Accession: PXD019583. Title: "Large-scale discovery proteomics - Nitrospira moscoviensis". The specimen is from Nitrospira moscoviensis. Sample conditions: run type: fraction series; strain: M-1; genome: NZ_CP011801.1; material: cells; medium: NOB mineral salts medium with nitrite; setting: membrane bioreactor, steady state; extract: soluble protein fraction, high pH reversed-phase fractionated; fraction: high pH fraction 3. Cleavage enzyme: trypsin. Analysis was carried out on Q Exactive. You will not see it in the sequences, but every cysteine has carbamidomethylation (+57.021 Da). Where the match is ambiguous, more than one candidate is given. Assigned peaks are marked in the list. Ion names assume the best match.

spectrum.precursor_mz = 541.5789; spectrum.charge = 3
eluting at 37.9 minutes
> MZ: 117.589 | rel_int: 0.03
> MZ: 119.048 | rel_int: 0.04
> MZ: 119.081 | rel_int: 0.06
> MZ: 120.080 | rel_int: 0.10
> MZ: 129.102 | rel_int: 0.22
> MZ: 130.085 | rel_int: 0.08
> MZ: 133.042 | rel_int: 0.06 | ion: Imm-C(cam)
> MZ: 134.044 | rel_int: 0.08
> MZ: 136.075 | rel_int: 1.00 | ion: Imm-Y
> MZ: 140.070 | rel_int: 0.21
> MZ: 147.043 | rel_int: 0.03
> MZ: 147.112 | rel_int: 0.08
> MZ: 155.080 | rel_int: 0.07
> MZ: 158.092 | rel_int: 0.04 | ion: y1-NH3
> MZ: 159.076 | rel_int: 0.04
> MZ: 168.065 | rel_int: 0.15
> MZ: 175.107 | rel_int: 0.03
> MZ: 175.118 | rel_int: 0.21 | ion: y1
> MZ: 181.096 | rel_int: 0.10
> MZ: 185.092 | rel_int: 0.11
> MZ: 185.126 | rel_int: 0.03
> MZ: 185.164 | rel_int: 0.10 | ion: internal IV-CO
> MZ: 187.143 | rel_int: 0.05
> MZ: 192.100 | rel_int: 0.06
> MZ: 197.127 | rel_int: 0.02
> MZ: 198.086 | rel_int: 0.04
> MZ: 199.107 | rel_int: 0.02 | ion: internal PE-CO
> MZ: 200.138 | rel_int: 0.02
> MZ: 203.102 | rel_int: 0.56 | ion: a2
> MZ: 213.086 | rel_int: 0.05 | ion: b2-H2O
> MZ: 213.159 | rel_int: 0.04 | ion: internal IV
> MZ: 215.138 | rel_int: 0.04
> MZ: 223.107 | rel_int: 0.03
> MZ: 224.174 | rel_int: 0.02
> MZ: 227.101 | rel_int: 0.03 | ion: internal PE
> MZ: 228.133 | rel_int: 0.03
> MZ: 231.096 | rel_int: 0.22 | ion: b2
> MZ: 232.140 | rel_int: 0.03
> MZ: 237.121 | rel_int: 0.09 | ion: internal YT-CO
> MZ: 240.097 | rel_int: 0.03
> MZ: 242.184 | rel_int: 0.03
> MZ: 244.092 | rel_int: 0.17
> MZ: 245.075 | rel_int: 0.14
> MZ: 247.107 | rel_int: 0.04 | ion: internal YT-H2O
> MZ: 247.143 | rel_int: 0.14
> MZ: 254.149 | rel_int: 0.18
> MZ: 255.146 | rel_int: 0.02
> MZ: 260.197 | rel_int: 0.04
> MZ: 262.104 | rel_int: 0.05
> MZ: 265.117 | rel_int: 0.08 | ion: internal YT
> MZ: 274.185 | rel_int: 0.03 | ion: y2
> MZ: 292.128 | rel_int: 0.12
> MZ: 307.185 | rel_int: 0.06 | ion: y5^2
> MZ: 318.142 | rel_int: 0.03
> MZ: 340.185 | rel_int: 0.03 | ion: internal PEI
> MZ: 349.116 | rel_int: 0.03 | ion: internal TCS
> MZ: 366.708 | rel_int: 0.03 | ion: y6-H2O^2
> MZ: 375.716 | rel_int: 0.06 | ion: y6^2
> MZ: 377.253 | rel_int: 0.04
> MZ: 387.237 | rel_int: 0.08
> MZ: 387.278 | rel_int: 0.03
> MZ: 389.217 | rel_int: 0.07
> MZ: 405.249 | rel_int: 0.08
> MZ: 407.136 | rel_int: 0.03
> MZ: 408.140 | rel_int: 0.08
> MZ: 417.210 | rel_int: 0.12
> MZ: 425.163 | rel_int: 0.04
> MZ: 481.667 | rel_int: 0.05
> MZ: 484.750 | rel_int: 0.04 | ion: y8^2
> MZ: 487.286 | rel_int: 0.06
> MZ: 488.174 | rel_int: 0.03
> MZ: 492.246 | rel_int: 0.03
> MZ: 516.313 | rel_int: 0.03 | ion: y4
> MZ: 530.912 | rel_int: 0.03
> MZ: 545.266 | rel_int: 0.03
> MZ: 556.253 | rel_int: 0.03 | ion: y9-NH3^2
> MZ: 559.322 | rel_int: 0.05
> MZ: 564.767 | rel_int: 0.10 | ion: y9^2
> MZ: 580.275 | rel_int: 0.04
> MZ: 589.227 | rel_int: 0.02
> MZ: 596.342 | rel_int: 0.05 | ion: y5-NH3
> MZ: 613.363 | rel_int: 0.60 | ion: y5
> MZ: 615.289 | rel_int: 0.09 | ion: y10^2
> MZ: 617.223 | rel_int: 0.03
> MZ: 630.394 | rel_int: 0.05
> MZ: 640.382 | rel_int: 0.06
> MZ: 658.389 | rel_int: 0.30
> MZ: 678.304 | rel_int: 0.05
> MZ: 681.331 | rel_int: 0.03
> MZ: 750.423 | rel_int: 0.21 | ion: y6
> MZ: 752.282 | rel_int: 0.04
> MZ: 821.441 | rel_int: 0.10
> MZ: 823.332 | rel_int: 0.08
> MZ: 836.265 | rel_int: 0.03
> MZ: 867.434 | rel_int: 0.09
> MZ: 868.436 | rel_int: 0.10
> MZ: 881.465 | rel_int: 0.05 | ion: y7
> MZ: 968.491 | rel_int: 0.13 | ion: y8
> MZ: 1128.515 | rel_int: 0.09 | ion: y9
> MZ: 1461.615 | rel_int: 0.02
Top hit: TEYTCSMHPEIVR, 0.99
Mods: only the fixed ones
Precursor error: -4.9 ppm
Share of listed intensity explained: 48%
Source protein: P-type copper-exporting ATPase (actP, A0A0K2GE73)
Protein positions: 195-207
Organism: Nitrospira moscoviensis
Neutral mass: 1621.715 Da
Order not fixed by the main ion series: T1-E2, E10-I11
Probably mixed in: KLYPGVYQD (2+, m/z 541.78): y1 134.044; b2 242.184; y2 262.104; b3 405.249; y3 425.163; b5 559.322; b6 658.389; y6 678.304